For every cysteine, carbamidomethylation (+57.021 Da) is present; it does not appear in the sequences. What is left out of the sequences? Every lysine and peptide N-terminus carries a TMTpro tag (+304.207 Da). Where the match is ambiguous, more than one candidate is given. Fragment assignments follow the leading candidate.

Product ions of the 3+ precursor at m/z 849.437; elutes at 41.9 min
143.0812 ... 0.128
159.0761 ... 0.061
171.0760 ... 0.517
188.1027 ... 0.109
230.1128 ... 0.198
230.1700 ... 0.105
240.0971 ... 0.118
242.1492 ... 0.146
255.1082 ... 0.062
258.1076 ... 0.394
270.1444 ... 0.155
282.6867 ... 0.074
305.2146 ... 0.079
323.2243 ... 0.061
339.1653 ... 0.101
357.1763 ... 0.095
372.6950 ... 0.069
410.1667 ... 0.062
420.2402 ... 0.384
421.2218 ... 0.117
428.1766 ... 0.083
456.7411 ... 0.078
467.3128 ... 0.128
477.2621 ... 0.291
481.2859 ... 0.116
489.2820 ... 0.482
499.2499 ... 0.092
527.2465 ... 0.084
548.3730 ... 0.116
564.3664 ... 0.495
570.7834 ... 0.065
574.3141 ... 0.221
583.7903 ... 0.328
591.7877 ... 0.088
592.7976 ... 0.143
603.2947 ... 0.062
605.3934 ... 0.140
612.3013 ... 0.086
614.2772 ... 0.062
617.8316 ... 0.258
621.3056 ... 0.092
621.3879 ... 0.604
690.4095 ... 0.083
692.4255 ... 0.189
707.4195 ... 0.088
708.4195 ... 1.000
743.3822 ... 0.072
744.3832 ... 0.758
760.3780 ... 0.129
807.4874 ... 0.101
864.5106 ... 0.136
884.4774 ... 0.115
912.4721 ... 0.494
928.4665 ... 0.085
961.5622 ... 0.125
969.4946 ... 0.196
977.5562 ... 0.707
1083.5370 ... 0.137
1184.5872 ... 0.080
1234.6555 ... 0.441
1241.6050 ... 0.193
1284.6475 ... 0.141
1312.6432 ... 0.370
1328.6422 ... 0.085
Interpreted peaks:
- 143.08: int(P(ox)G-CO)
- 159.08: int(TG)
- 171.08: int(P(ox)G)
- 230.11: int(TGA)
- 240.10: int(P(ox)GS-H2O)
- 258.11: int(P(ox)GS)
- 270.14: int(P(ox)GV)
- 282.69: y2++
- 305.21: intact tag
- 339.17: int(P(ox)GPA)
- 357.18: int(SP(ox)GV)
- 420.24: b1
- 428.18: int(P(ox)GSP(ox)G)
- 477.26: b2
- 489.28: y7++
- 527.25: int(P(ox)GSP(ox)GV)
- 564.37: y2
- 574.31: b3
- 617.83: y10++
- 621.39: y3
- 690.41: y4-H2O
- 708.42: y4
- 744.38: b5
- 807.49: y5
- 864.51: y6
- 884.48: a7
- 912.47: b7
- 969.49: b8
- 977.56: y7
- 1083.54: b9
- 1184.59: b10
- 1234.66: y10
- 1241.61: b11
- 1284.65: a12
- 1312.64: b12
Proposed peptides: {"DGPP(ox)GPAGNTGAP(ox)GSP(ox)GVSGP(ox)K": "more likely than not"}

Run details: Organism: Homo sapiens. Digestion enzyme: trypsin. Spectra from Orbitrap Exploris 480, fragmentation method HCD.